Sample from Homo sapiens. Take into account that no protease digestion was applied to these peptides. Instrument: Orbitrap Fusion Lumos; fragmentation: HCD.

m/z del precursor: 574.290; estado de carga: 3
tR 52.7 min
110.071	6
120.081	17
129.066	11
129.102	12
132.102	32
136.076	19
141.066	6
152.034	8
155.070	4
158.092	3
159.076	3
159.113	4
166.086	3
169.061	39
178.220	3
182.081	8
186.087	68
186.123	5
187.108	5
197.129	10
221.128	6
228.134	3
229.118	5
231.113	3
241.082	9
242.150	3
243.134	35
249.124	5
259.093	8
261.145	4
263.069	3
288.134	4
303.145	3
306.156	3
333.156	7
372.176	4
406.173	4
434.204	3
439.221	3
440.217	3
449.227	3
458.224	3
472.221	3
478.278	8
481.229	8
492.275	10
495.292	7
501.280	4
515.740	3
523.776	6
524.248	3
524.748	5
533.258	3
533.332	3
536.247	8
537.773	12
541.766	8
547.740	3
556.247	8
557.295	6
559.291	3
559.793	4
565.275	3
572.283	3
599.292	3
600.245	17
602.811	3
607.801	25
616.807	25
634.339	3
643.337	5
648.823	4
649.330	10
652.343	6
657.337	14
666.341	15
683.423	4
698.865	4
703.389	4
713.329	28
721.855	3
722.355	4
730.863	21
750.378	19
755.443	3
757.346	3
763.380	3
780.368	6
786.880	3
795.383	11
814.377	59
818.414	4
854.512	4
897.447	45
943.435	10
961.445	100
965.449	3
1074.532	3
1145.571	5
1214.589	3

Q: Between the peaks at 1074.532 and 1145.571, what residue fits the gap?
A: Between the peaks lies a gap of 71.039, matching alanine (A), for which the residue mass is 71.037.

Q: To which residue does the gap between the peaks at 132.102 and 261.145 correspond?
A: The residue mass of glutamate (E) is 129.043, which matches the gap of 129.043.

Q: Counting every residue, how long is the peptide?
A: It contains 15 residues.

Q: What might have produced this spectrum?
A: KDRM(+15.99)VNSNLASVEEL
Match confidence: 99%
Competing matches: nothing close

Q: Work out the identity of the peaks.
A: 132.10 y1 | 243.13 y2-H2O | 261.15 y2 | 372.18 y3-H2O | 472.22 b8-H2O^2 | 481.23 b8^2 | 537.77 b9^2 | 607.80 b11-H2O^2 | 616.81 b11^2 | 657.34 b12-H2O^2 | 666.34 b12^2 | 721.86 b13-H2O^2 | 722.36 b13-NH3^2 | 730.86 b13^2 | 795.38 b14^2 | 943.44 b8-H2O | 961.45 b8 | 1074.53 b9 | 1145.57 b10 | 1214.59 b11-H2O
Probable co-eluting peptide: GQFTLRDM(+15.99)Y (2+), giving 182.08 y1 | 186.09 b2 | 333.16 b3 | 434.20 b4 | 600.25 y4 | 703.39 b6 | 713.33 y5 | 814.38 y6 | 818.41 b7 | 965.45 b8